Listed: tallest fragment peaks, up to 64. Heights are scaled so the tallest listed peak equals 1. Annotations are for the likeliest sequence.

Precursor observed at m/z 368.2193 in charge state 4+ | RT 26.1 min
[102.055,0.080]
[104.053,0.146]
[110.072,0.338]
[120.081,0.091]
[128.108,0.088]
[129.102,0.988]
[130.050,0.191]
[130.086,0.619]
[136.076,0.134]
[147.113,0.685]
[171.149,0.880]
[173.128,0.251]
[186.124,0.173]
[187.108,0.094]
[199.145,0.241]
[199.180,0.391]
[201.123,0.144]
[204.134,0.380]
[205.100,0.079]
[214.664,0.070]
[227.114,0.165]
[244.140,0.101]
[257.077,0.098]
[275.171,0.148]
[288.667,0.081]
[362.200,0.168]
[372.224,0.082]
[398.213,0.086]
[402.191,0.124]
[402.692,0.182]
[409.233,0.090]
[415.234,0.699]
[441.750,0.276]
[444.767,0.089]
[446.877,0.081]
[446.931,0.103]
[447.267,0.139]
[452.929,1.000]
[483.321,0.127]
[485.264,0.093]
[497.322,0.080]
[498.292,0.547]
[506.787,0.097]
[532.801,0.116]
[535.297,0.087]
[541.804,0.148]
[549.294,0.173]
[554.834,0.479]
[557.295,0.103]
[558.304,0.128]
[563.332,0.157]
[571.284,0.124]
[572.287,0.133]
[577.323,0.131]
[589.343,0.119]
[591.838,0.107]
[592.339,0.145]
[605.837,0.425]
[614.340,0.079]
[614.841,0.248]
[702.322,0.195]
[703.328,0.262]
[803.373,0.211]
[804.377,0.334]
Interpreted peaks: 147.11 y1 +K, 204.13 y2 +G, 275.17 y3 +A, 362.20 y4 +S, 415.23 y12^3, 452.93 y13^3 +L, 497.32 b9^2, 554.83 b10^2 +D, 129.10 y1-H2O, 130.09 y1-NH3, 186.12 y2-H2O, 187.11 y2-NH3, 557.30 y11-NH3^2, 589.34 b11-H2O^2, 199.18 a2
Putative IDs:
1. LLLQRRAAADSAGK (0.99)
Mods: none | Monoisotopic mass: 1468.8474 Da | Error: +0.5 ppm | Bond coverage: 7 of 13 | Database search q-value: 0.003 | Protein's organism: Mus musculus | Observed mass: 1468.848 Da | Order not shown by the fragments: L3-A9

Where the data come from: Organism(s): Mus musculus. Sample details: strain: C57BL/10J; extract: SDS lysate, MED FASP LysC and trypsin digest. enzyme=trypsin. Spectra were recorded on Q Exactive HF using HCD fragmentation.